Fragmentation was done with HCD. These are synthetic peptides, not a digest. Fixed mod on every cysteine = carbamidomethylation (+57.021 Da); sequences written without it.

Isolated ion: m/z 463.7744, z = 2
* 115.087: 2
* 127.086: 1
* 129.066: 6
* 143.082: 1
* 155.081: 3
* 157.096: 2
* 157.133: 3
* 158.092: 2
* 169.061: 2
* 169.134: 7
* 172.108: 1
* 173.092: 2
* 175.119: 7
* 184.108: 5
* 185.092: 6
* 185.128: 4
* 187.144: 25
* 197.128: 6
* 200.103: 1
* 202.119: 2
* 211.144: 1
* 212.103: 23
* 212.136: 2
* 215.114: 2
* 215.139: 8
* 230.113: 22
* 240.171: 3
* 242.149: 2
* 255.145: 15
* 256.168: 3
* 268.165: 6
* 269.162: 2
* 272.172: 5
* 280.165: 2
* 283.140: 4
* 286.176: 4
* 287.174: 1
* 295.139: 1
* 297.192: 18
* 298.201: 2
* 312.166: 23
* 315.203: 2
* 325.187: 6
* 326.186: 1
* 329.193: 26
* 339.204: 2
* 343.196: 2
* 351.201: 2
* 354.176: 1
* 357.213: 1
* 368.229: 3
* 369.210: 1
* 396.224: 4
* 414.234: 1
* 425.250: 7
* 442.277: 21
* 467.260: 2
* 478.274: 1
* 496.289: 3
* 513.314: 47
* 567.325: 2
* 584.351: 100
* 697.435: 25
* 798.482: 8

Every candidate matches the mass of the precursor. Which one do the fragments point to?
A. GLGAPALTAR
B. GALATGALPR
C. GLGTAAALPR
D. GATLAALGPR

D (GATLAALGPR). A count of matched b and y ions gives 3 for A, 8 for B, 2 for C and 12 for D.

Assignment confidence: confident
Peak assignments:
175.119  y1
272.172  y2
329.193  y3
442.277  y4
513.314  y5
584.351  y6
697.435  y7
798.482  y8
129.066  b2
230.113  b3
343.196  b4
414.234  b5
158.092  y1-NH3
255.145  y2-NH3
312.166  y3-NH3
425.250  y4-NH3
496.289  y5-NH3
567.325  y6-NH3
212.103  b3-H2O
325.187  b4-H2O
396.224  b5-H2O
467.260  b6-H2O
202.119  a3
315.203  a4
115.087  int. AA-CO
127.086  int. GP-CO
143.082  int. AA
155.081  int. GP
157.133  int. LA-CO
173.092  int. AT
185.128  int. LA
187.144  int. TL-CO
197.128  int. TL-H2O
215.139  int. TL
242.149  int. ALG
268.165  int. LGP
286.176  int. ATL
339.204  int. ALGP
357.213  int. ATLA